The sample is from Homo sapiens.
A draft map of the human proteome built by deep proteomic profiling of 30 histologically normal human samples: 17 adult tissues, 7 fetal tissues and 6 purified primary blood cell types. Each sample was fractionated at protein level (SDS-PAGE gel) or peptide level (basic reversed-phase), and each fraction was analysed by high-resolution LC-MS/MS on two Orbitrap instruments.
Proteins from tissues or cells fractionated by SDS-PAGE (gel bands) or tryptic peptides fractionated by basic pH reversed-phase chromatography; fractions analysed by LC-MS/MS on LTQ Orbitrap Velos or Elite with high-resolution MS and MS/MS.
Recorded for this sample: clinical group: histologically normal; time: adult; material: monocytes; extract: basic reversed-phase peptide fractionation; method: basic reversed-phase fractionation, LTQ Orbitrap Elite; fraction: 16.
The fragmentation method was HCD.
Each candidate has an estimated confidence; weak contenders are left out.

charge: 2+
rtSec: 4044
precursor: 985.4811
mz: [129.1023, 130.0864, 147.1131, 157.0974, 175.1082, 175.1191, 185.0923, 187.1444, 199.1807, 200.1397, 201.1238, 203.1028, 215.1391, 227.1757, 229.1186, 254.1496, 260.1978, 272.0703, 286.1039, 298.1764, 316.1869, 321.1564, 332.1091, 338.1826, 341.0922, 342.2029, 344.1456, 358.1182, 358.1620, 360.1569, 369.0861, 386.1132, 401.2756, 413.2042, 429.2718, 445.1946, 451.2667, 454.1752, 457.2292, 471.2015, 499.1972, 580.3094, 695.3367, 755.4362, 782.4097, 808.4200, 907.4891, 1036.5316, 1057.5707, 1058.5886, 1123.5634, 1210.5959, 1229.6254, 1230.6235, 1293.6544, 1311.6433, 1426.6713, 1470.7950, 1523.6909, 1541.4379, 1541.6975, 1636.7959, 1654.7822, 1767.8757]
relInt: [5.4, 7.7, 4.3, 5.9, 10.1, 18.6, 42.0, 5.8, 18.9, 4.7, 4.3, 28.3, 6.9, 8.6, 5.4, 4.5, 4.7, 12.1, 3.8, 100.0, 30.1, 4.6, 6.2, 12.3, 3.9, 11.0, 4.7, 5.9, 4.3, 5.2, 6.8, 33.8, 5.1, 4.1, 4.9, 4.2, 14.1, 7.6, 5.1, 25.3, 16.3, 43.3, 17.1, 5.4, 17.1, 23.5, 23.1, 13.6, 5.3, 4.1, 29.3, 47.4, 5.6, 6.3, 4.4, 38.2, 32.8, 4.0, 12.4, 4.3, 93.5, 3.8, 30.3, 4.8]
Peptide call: TTLIDDTSSEVLDELYR - 99%
Modified residues: none
Molecular formula: C84H136N20O34
Calculated mass: 1968.9528 Da
Cleavages seen: 15 of 16
Measured neutral mass: 1968.948 Da
Fragment assignments: 175.12 is y1+, 338.18 is y2+, 451.27 is y3+, 580.31 is y4+, 695.34 is y5+, 808.42 is y6+, 907.49 is y7+, 1036.53 is y8+, 1123.56 is y9+, 1210.60 is y10+, 1311.64 is y11+, 1426.67 is y12+, 1541.70 is y13+, 1654.78 is y14+, 1767.88 is y15+, 203.10 is b2+, 316.19 is b3+, 429.27 is b4+, 321.16 is y2-NH3+, 1523.69 is y13-H2O+, 185.09 is b2-H2O+, 298.18 is b3-H2O+, 175.11 is a2+, 401.28 is a4+, 187.14 is TL-CO internal, 199.18 is LI-CO internal, 201.12 is ID-CO internal, 215.14 is TL internal, 227.18 is LI internal, 229.12 is ID internal, 332.11 is DDT internal, 342.20 is LID internal, 344.15 is IDD internal, 358.16 is LDE internal, 445.19 is IDDT internal, 457.23 is LIDD internal